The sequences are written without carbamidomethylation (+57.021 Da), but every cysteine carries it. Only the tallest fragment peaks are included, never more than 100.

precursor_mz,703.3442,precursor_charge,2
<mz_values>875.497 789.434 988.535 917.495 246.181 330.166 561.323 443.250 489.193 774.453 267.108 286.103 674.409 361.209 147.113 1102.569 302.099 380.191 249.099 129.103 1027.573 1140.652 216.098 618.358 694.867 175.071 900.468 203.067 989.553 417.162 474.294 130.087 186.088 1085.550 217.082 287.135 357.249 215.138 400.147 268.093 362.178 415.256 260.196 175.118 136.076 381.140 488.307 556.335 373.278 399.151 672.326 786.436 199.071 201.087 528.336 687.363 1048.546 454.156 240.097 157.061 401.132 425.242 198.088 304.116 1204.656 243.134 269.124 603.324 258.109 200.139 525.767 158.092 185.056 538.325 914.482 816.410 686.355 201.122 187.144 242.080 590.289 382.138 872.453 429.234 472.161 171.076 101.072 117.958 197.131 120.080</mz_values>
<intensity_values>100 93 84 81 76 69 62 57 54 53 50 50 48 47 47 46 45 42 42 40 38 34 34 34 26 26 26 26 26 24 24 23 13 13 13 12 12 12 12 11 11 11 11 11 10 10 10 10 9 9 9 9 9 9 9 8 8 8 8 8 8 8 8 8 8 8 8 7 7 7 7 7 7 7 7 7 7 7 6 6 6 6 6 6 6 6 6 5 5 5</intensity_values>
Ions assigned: 147.113 is y1 +K, 246.181 is y2 +V, 361.209 is y3 +D, 474.294 is y4 +L, 561.323 is y5 +S, 674.409 is y6 +L, 789.434 is y7 +D, 917.495 is y8 +Q, 988.535 is y9 +A, 1102.569 is y10 +N, 203.067 is b2 +DS, 304.116 is b3 +T, 489.193 is b5 +NA, 129.103 is y1-18, 130.087 is y1-17, 900.468 is y8-17, 1085.550 is y10-17, 185.056 is b2-18, 286.103 is b3-18, 400.147 is b4-18, 401.132 is b4-17, 175.071 is a2, 158.092 is NA-28 internal, 186.088 is NA internal, 198.088 is TN-18 internal, 201.122 is LS internal, 216.098 is TN internal, 269.124 is TNA-18 internal, 287.135 is TNA internal, 429.234 is DLSL internal, 101.072 is imm. Q
Plausible peptides:
1. DSTNAQDLSLDVK [99%]
Modifications: none
Formula: C57H96N16O25
Monoisotopic mass: 1404.6733 Da
Share of listed intensity explained: 50%
Cleavages seen: 11 of 12
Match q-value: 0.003
Protein's organism: Liquorilactobacillus hordei
Order not fixed by the main ion series: D1-S2

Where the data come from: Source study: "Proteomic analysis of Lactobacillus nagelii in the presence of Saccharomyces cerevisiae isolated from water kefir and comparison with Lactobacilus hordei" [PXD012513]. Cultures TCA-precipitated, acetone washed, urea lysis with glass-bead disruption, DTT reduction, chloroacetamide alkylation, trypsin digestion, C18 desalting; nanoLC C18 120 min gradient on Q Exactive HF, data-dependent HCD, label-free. Sample details: organism: Liquorilactobacillus hordei; strain: TMW 1.1822; material: whole culture cells; treatment: none (single culture); time: 10 hour; medium: water kefir medium. Enzyme: trypsin. Mass spectrometer: Q Exactive HF. Fragmentation method: HCD.